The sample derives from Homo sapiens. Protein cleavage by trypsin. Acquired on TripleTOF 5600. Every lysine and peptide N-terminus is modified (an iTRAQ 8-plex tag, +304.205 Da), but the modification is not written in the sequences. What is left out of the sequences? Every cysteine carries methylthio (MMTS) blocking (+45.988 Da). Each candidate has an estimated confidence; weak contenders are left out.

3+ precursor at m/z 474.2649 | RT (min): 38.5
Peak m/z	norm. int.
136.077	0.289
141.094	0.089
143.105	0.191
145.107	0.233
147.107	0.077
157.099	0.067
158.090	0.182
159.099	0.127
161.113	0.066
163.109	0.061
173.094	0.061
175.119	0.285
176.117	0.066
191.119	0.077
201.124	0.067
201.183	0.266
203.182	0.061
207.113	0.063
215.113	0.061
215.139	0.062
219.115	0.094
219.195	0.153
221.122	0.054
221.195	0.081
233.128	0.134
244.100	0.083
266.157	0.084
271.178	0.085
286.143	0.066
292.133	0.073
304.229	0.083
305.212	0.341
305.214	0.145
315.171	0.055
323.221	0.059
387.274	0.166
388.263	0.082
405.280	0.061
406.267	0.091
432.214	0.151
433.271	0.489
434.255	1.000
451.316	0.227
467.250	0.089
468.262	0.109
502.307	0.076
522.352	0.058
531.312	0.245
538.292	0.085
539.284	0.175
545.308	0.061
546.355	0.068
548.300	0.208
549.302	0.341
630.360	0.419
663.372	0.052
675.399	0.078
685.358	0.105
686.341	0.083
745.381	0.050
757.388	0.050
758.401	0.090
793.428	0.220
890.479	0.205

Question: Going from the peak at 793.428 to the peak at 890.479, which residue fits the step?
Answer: That is a gap of 97.051, so it matches proline (P) (residue mass 97.053).

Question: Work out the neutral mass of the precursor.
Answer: 1419.773 Da, calculated as (m/z − 1.00728) × 3.

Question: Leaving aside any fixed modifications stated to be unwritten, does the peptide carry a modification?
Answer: The answer is no.

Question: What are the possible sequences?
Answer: EPPYGADVLR
How sure: 99%

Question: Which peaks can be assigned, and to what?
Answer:
- imm. Y, 136.077
- y1-NH3, 158.090
- y1, 175.119
- y2-NH3, 271.178
- ADV internal, 286.143
- YGA internal, 292.133
- whole tag, 305.214
- y3, 387.274
- a1, 406.267
- b1, 434.255
- p-H2O 3+, 468.262
- y4, 502.307
- b2, 531.312
- y6, 630.360
- y7, 793.428
- y8, 890.479

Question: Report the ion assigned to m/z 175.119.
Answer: The annotation at m/z 175.119 is y1, which stands for the last residue (R), charge 1+.

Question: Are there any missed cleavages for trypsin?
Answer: No missed cleavages.